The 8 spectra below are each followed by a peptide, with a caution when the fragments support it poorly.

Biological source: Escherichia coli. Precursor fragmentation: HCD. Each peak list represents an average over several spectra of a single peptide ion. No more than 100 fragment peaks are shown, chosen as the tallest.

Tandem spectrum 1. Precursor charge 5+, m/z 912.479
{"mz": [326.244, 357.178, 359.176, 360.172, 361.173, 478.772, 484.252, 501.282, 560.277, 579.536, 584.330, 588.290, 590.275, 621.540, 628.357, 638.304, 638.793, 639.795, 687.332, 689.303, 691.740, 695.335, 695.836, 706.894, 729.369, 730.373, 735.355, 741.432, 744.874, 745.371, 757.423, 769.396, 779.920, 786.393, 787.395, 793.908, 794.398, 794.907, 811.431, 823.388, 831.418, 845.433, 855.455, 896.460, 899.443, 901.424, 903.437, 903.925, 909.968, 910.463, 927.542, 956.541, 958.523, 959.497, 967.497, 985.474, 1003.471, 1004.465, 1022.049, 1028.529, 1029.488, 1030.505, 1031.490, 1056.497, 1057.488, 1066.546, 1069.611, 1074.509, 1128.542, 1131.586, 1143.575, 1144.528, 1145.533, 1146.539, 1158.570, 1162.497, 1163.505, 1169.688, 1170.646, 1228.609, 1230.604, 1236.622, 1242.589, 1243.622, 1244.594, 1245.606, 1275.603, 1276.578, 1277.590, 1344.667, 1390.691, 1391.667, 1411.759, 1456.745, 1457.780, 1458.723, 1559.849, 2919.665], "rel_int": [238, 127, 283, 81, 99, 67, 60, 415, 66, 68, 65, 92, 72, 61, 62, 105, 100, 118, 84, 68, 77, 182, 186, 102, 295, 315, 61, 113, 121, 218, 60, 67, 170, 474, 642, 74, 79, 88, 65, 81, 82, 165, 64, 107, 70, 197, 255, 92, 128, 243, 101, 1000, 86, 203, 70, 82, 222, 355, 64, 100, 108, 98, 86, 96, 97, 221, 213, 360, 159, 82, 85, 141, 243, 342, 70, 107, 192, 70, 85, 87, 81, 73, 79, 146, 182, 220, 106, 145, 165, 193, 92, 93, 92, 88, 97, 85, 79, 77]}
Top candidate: LLVM[Oxidation]GGGIIGLEMGTVYHALGSQIDVVEMFDQVIPAADKDIVK
Probability: 60%
Other contenders: LLVMGGGIIGLEM[Oxidation]GTVYHALGSQIDVVEMFDQVIPAADKDIVK, 30%
The peaks do not settle the modification site.
Protein match: Dihydrolipoyl dehydrogenase (lpdA, P0A9P0) | Position in protein: 178-220 | Organism: Escherichia coli
Identified fragments, taking the likeliest candidate: 956.54 y9, 910.46 y16++ 13C, 326.24 b3, 1066.55 y19++, 1069.61 y10, 959.50 y17++, 901.42 y16-NH3++, 779.92 y14++, 845.43 y15++, 909.97 y16++, 357.18 int QID, 927.54 b10, 1411.76 y13, 1458.72 b15, 1230.60 y22++, 1169.69 b12, 478.77 y9++, 757.42 b8

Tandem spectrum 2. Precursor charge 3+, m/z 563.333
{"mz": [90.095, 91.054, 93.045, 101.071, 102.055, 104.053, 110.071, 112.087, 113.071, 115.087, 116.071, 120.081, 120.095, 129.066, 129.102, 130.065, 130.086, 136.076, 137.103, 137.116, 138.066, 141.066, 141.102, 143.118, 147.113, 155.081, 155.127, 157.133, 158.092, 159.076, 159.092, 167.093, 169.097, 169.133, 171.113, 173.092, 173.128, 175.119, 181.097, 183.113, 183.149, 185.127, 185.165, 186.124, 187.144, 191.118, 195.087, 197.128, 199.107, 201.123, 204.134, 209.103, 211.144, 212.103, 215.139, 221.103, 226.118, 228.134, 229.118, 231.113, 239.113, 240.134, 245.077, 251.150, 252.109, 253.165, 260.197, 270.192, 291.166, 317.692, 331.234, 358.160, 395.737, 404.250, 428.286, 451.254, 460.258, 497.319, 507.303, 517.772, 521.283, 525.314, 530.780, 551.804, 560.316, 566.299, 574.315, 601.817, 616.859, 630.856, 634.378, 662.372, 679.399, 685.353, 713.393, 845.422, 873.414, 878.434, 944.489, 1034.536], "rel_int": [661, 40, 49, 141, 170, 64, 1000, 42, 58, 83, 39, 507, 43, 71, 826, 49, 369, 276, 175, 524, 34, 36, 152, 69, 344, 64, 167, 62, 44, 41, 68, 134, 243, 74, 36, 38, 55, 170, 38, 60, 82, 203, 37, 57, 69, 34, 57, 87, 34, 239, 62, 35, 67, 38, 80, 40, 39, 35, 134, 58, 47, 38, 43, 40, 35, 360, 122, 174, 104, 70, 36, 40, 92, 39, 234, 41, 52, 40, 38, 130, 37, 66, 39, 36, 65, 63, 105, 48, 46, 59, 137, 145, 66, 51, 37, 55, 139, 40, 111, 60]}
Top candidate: LRPGTHKEDILPALK
Probability: 99%
Other contenders: none in contention
Modifications: none | Explained intensity: 41% | Protein match: Zinc import ATP-binding protein ZnuC (znuC, P0A9X1) | Position in protein: 92-106 | Organism: Escherichia coli
Identified fragments: 110.07 Imm-H, 129.10 y1-H2O, 130.09 y1-NH3, 253.17 b2-NH3, 147.11 y1, 428.29 y4, 270.19 b2, 102.06 Imm-E, 175.12 b3-H2O++, 662.37 b6, 634.38 a6, 517.77 b9++, 260.20 y2, 574.32 b10++, 395.74 b7++, 525.31 b5, 1034.54 b9, 630.86 b11++, 460.26 b8++, 112.09 Imm-R-NH3, 451.25 b8-H2O++, 358.16 int EDI, 497.32 a5, 507.30 b5-H2O, 521.28 int PGTHK, 331.23 y3

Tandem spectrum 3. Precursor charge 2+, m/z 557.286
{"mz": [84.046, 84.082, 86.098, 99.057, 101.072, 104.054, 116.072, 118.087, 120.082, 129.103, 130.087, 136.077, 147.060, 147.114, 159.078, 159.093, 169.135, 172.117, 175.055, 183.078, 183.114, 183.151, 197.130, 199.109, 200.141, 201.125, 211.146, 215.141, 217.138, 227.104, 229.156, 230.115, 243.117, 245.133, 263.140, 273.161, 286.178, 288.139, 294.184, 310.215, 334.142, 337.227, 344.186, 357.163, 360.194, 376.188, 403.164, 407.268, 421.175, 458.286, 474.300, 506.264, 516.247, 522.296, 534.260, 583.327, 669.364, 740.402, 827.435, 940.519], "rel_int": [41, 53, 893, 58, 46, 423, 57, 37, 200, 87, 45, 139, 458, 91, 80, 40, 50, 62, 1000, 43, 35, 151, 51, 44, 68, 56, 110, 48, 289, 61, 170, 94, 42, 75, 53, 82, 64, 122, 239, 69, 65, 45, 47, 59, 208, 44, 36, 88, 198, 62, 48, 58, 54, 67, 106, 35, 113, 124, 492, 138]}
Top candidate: [Acetyl]-MISAFDIFK
Probability: 99%
Other contenders: none in contention
Modifications: acetylation on the N-terminus | Explained intensity: 42% | Protein match: L-serine dehydratase TdcG (tdcG, P42630) | Position in protein: 1-9 | Organism: Escherichia coli
Identified fragments: 86.10 Imm-L/I, 827.44 y7, 104.05 Imm-M, 294.18 y2, 120.08 Imm-F, 421.18 int SAFD, 940.52 y8, 740.40 y6, 669.36 y5, 147.11 y1, 407.27 y3, 129.10 y1-H2O, 522.30 y4, 334.14 int AFD, 84.08 Imm-K-NH3, 130.09 y1-NH3, 376.19 int FDI

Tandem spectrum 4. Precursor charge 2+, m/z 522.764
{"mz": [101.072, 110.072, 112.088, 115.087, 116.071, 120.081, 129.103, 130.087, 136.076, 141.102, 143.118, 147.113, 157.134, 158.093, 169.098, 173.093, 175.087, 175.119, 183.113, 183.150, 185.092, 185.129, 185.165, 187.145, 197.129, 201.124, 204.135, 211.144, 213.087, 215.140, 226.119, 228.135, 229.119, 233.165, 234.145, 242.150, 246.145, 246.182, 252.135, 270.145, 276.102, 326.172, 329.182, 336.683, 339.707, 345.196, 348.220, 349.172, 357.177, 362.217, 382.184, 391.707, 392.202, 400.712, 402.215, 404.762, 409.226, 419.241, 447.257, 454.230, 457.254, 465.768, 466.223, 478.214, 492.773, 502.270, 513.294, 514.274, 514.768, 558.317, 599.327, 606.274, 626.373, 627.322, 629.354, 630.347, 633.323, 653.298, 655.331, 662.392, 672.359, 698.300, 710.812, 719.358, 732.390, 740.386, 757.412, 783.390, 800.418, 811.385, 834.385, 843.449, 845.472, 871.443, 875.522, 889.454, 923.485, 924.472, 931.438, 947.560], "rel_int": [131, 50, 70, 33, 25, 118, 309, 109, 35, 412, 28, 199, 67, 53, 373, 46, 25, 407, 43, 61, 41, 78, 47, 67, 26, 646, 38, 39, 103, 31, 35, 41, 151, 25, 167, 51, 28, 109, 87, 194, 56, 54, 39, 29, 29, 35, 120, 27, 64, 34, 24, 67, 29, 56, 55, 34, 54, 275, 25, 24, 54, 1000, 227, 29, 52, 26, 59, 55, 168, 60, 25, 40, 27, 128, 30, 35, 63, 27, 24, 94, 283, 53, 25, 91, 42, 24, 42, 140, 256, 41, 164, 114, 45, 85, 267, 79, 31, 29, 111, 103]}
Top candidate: LPDLQEDSK
Probability: 90%
Other contenders: none in contention
Modifications: none | Explained intensity: 19%
Identified fragments: 129.10 y1-H2O, 466.22 y8++, 147.11 y1, 234.15 y2, 834.39 y7, 783.39 a7, 101.07 Imm-Q, 931.44 y8, 130.09 y1-NH3, 719.36 y6, 183.15 a2, 326.17 b3, 811.39 b7, 606.27 y5, 211.14 b2, 478.21 y4, 349.17 y3

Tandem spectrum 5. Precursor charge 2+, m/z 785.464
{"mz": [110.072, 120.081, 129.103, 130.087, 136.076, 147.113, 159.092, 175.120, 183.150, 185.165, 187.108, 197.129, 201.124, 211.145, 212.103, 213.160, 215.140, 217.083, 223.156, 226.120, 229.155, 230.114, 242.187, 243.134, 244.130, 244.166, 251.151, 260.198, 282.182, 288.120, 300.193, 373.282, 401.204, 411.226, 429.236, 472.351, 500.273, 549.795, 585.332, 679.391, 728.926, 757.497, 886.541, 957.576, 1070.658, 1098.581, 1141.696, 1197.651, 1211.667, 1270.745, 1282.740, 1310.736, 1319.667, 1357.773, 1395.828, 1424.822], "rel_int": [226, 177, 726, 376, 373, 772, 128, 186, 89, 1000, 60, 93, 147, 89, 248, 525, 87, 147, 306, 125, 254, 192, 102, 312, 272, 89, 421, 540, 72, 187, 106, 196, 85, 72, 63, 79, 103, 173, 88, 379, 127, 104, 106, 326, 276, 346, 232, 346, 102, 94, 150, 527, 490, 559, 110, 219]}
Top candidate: LVSEALAEREVLLK
Probability: 99%
Other contenders: none in contention
Modifications: none | Explained intensity: 65% | Protein match: Aerobic glycerol-3-phosphate dehydrogenase (glpD, P13035) | Position in protein: 63-76 | Organism: Escherichia coli
Identified fragments: 185.17 a2, 147.11 y1, 129.10 y1-H2O, 1357.77 y12, 260.20 y2, 1310.74 b12, 213.16 b2, 679.39 y12++, 130.09 y1-NH3, 1098.58 b10, 1197.65 b11, 957.58 y8, 1070.66 y9, 1141.70 y10, 373.28 y3, 288.12 int SEA, 549.80 b10++, 1282.74 a12, 217.08 int SE, 728.93 y13++, 886.54 y7, 300.19 b3, 757.50 y6, 500.27 b5, 242.19 y2-H2O, 1270.75 y11, 401.20 int SEAL, 472.35 y4, 282.18 b3-H2O, 411.23 b4-H2O, 429.24 b4, 187.11 int VS

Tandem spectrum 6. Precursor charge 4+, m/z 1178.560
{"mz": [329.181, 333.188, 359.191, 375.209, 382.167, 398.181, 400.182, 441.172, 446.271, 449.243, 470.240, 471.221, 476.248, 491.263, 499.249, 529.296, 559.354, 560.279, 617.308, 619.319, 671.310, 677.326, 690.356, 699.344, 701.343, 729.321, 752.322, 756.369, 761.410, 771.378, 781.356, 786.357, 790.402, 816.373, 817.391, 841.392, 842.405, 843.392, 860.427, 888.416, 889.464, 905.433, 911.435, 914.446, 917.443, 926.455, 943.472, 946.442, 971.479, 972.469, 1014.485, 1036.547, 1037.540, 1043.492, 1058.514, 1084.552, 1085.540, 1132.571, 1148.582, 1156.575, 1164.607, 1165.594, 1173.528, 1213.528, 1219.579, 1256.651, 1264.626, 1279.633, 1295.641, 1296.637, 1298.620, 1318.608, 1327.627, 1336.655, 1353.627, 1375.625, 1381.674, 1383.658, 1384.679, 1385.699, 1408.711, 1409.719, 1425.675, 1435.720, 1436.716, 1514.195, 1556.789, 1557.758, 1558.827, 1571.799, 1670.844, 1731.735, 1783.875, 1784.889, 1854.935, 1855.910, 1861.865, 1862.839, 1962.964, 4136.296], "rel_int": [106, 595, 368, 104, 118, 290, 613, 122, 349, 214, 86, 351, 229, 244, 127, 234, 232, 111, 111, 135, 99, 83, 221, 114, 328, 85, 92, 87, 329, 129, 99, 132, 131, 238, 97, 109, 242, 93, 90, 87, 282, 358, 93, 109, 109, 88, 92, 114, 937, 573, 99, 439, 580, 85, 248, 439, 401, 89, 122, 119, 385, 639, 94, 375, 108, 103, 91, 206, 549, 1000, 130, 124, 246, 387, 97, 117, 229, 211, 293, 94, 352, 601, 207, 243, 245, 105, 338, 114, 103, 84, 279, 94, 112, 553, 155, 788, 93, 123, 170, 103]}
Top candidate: LTNFSNLDPDMLNKPFDPNN[Deamidated]DYSIPYIWGATAIGVN[Deamidated]GDAVDPK
Probability: 40%
Other contenders: LTNFSNLDPDMLNKPFDPN[Deamidated]NDYSIPYIWGATAIGVN[Deamidated]GDAVDPK, 35%; LTNFSNLDPDMLN[Deamidated]KPFDPNNDYSIPYIWGATAIGVN[Deamidated]GDAVDPK, 10%; another sequence or form, 15%
The peaks do not settle the modification site.
Protein match: Spermidine/putrescine-binding periplasmic protein (potD, P0AFK9) | Position in protein: 104-146 | Organism: Escherichia coli
Identified fragments, taking the likeliest candidate: 400.18 y8-NH3++, 972.47 y10, 1085.54 y11, 359.19 y3, 905.43 b8, 701.34 y7, 1327.63 b23++, 842.41 b15-NH3++, 816.37 y8, 529.30 y5, 476.25 b4, 1383.66 y38+++, 1962.96 b17, 790.40 b7, 1318.61 b23-H2O++, 1156.58 y12, 1375.63 b24-NH3++, 699.34 int PDMLNK, 560.28 int PYIW, 617.31 int PYIWG, 329.18 b3, 1514.20 b26++, 1385.70 y15, 1861.87 b33-NH3++, 888.42 b8-NH3, 1571.80 y16, 677.33 b6

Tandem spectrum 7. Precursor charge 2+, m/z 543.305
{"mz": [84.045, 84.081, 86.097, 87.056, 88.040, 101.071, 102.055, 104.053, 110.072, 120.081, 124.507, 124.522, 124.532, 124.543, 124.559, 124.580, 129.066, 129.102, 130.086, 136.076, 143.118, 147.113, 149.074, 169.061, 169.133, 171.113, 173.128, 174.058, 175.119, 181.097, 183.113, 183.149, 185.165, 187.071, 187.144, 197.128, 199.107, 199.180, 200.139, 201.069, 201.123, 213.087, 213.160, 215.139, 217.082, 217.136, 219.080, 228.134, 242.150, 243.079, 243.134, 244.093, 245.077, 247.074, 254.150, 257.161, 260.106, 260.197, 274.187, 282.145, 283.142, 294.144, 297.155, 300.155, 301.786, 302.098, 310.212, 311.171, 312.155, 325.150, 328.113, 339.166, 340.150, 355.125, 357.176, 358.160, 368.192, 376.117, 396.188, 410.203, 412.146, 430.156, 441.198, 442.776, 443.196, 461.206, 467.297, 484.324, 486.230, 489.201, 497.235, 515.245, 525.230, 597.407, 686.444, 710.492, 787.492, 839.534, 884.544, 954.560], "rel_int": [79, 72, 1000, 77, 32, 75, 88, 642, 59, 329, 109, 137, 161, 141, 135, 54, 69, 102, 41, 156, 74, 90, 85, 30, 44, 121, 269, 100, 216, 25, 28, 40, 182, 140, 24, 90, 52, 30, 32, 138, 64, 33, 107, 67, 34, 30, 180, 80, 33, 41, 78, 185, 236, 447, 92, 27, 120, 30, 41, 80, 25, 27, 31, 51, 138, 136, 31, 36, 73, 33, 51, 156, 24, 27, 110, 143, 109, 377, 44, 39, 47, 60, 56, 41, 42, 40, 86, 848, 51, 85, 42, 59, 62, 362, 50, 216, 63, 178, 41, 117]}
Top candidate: MDELLPLVR
Probability: 99%
Other contenders: none in contention
Modifications: none | Explained intensity: 52% | Protein match: NTE family protein RssA (rssA, P0AFR0) | Position in protein: 290-298 | Organism: Escherichia coli
Identified fragments: 86.10 Imm-L/I, 484.32 y4, 104.05 Imm-M, 247.07 b2, 376.12 b3, 597.41 y5, 245.08 int DE, 175.12 y1, 710.49 y6, 185.17 int LV-CO, 219.08 a2, 839.53 y7, 358.16 int DEL, 954.56 y8, 213.16 int LV, 102.06 Imm-E, 467.30 y4-NH3, 489.20 b4, 84.05 Imm-E-H2O, 243.13 int EL, 215.14 int EL-CO, 274.19 y2, 461.21 a4, 217.08 int DE-CO, 88.04 Imm-D, 310.21 int PLV, 257.16 y2-NH3, 340.15 int DEL-H2O

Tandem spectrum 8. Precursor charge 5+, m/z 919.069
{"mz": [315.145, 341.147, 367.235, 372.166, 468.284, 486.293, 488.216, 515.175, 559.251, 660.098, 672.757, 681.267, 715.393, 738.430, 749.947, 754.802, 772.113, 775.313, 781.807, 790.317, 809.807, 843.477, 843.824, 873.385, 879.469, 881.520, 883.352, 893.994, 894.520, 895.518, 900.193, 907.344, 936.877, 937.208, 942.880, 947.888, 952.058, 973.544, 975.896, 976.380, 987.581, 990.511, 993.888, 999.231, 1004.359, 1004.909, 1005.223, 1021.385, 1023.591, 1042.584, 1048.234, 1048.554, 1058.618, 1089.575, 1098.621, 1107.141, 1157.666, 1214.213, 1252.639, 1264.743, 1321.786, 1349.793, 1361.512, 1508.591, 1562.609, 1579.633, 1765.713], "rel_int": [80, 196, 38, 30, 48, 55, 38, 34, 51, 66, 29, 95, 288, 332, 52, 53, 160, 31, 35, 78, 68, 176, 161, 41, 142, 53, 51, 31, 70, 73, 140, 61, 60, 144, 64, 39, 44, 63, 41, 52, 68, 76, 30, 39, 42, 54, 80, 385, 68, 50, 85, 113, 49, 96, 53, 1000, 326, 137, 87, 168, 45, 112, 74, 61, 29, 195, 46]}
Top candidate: MDMHSGTFNPQDFAWQGLTLTPAAAIHIRELVAKQPGMVGVR
Probability: 99%
Other contenders: none in contention
Modifications: none | Explained intensity: 71% | Protein match: Iron-sulfur cluster assembly protein SufA (sufA, P77667) | Position in protein: 1-42 | Organism: Escherichia coli
Identified fragments: 1107.14 y21++, 1021.39 b9, 738.43 y21+++, 1157.67 y22++, 715.39 y7, 341.15 int PQD, 1579.63 b14, 1264.74 y24++, 772.11 y22+++, 900.19 y26+++, 1214.21 y23++, 1349.79 y26++, 681.27 b12++, 315.15 int WQ, 790.32 b14++, 1361.51 b12, 895.52 y16++, 987.58 y18++, 809.81 y23+++, 942.88 y27+++, 907.34 b8, 1508.59 b13, 1004.91 y28+++, 1098.62 y21-NH3++, 754.80 b13++, 883.35 b15++, 559.25 int PQDFA, 1042.58 y10, 1058.62 y20++, 1765.71 b15, 952.06 y17++, 1004.36 b9-NH3, 975.90 b17++, 488.22 int PQDF, 781.81 b14-NH3++, 515.18 b4, 372.17 int WQG, 1562.61 b14-NH3, 672.76 b12-NH3++